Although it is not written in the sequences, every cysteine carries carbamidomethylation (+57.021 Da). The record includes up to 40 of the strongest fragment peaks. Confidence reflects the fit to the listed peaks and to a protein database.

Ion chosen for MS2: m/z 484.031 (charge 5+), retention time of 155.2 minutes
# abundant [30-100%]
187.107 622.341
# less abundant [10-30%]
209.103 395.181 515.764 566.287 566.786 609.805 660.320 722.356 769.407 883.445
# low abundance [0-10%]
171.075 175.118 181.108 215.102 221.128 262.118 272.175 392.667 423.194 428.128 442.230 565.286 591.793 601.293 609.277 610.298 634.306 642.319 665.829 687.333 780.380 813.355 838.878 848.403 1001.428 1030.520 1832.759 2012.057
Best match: DVAHWLGCSATSTFNFHPNVR - almost certain, 99%
Chemical formula: C107H154N32O31S
Intensity explained: 79%
Cleavages seen: 12 of 20
From protein: U5 small nuclear ribonucleoprotein 200 kDa helicase (SNRNP200, O75643)
Residues: 1499-1519
Organism: Homo sapiens
Marked peaks: y1 at 175.118, y5 at 622.341, y6 at 769.407, y7 at 883.445, y7²⁺ at 442.230, y8 at 1030.520, y8²⁺ at 515.764, y9²⁺ at 566.287, y10²⁺ at 609.805, y11²⁺ at 660.320, b2 at 215.102, b4 at 423.194, b5 at 609.277, b6 at 722.356, y10-NH3²⁺ at 601.293, y12-NH3²⁺ at 687.333, y15-H2O²⁺ at 838.878, a2 at 187.107, int(AH-CO) at 181.108, int(AH) at 209.103, int(FN) at 262.118, int(AHW) at 395.181, y9²⁺ iso1 at 566.786

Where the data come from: Source organism: Homo sapiens. Sample details: strain: K562; treatment: none (nuclear proteome); extract: nuclear extract, FASP digest; method: label-free, SAX fractionation; fraction: SAX pH 5. Peptides were generated by digestion with trypsin. Which fragmentation method? HCD.